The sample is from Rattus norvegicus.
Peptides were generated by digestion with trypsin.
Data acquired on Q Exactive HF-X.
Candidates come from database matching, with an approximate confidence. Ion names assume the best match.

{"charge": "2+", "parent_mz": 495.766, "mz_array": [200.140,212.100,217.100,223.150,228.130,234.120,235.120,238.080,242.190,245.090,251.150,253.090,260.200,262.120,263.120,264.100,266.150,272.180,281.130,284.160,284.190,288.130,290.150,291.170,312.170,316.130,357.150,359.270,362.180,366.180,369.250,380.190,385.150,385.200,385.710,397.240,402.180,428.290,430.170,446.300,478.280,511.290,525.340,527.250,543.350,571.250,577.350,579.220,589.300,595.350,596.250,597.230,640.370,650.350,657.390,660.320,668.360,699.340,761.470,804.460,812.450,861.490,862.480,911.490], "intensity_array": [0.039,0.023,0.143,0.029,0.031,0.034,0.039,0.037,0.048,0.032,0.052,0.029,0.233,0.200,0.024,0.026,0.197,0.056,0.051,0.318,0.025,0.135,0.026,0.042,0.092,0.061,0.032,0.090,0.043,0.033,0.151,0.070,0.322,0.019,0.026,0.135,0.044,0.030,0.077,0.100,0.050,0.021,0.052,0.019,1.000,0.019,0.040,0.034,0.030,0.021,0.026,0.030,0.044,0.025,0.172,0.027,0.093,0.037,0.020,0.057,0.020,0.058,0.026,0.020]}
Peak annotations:
543.35 → y5
284.16 → internal-PSV
260.20 → y2
266.15 → internal-PSV-H2O
657.39 → y6
446.30 → y4
359.27 → y3
430.17 → b4-H2O
316.13 → b3-H2O
861.49 → y8
804.46 → y7
272.18 → y5²⁺
525.34 → y5-H2O
242.19 → y2-H2O
640.37 → y6-NH3
428.29 → y4-H2O
Likeliest peptide: EGFNPSVIK
Estimated confidence: 99%
Other contenders: none close
Chemical formula: C45H71N11O14
Theoretical neutral mass: 989.5182 Da
Share of listed intensity explained: 51%
Precursor neutral mass: 989.517 Da
Order not fixed by the main ion series: I8-K9